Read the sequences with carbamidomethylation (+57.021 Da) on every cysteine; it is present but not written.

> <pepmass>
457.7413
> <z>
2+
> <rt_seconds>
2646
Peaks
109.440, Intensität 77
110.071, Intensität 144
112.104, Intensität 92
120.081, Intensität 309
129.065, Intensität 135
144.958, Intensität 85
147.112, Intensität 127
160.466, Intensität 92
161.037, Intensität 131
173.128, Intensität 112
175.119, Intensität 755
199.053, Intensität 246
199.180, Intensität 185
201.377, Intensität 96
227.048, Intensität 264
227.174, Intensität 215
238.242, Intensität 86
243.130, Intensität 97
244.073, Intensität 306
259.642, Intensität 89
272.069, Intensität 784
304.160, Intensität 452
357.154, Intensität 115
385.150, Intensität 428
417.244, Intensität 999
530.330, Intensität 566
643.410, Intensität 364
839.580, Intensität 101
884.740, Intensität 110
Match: (pyro)-QCLLELR, 40% / (pyro)-QLCLELR, 35%
These differ by one swap of neighbours.
Neutral mass: 913.468 Da
Assignments (best match): y1 (175.119); LL-CO internal (199.180); LL internal (227.174); a2 (244.073); b2 (272.069); a3 (357.154); b3 (385.150); y3 (417.244); y4 (530.330); y5 (643.410)

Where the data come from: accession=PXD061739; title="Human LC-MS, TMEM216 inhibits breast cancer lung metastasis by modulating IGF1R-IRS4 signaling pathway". The sample originates from Homo sapiens. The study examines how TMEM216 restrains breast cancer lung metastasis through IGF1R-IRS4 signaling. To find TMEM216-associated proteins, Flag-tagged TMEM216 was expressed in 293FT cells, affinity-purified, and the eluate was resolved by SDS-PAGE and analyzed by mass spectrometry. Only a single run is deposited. Sample conditions: strain: 293FT; material: cells; genotype: Flag-TMEM216 expression; treatment: Flag pull-down, bait TMEM216; extract: anti-Flag affinity eluate, SDS-PAGE gel band. Proteolysis was carried out with trypsin. The instrument in this experiment was Q Exactive; ions were fragmented by HCD.